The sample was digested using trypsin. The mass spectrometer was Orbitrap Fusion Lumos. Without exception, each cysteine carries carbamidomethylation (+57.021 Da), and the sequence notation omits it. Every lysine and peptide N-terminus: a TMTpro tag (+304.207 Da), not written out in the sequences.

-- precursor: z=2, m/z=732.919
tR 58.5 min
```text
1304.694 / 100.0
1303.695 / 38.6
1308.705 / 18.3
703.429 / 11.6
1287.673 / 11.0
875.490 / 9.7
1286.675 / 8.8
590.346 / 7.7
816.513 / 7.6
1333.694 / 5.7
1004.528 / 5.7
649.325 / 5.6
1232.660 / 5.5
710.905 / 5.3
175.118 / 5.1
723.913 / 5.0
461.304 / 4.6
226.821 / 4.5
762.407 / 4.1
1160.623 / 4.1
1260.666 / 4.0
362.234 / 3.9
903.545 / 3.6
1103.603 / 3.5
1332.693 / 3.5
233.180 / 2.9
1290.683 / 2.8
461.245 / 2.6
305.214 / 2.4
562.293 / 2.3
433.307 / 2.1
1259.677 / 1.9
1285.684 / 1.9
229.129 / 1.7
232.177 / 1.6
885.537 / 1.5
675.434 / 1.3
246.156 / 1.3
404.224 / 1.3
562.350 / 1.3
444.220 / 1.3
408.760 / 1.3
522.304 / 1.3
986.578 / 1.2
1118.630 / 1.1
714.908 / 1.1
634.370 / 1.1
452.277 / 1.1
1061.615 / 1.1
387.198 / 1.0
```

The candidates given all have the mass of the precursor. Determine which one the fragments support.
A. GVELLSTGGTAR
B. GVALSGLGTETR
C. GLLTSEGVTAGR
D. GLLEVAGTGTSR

A.

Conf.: 99%
Labelled peaks:
y1 175.118
y2-17 229.129
y2 246.156
intact tag 305.214
b1 362.234
y4-17 387.198
y4 404.224
a2 433.307
y5-17 444.220
y5 461.245
b2 461.304
y6 562.293
a3 562.350
b3 590.346
y7 649.325
a4 675.434
b4 703.429
precursor-18^2 723.913
y8 762.407
b5 816.513
y9 875.490
b6-18 885.537
b6 903.545
b7-18 986.578
y10 1004.528
b8 1061.615
y11 1103.603
b9 1118.630